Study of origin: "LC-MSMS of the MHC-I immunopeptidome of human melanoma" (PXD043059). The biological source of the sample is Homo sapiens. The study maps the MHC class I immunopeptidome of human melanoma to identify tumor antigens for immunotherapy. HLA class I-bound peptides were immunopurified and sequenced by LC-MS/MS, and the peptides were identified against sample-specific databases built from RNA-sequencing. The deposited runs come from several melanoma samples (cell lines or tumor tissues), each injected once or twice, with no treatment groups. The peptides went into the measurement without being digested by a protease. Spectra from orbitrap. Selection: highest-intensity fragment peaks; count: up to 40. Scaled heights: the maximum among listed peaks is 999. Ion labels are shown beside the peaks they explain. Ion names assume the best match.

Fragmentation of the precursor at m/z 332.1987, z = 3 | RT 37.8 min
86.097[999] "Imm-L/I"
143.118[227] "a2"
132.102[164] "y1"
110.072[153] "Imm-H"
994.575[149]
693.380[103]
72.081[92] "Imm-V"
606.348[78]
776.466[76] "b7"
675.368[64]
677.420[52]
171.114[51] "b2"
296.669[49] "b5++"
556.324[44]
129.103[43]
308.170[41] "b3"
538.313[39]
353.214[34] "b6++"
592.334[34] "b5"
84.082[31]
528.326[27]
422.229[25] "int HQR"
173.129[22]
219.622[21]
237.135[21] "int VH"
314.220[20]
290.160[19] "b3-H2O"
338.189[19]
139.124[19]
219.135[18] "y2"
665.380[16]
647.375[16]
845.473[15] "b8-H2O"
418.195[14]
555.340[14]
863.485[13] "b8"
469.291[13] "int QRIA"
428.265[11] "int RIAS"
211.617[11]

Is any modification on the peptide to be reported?
The answer is no.

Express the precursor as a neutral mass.
Using (m/z − 1.00728) × 3, the mass is 993.574 Da.

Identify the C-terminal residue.
Leucine or isoleucine, L/I.

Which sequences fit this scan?
AVHQRIASL - confident, 99%

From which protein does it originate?
Regulation of nuclear pre-mRNA domain-containing protein 1A (RPRD1A, Q96P16), residues 182 to 190.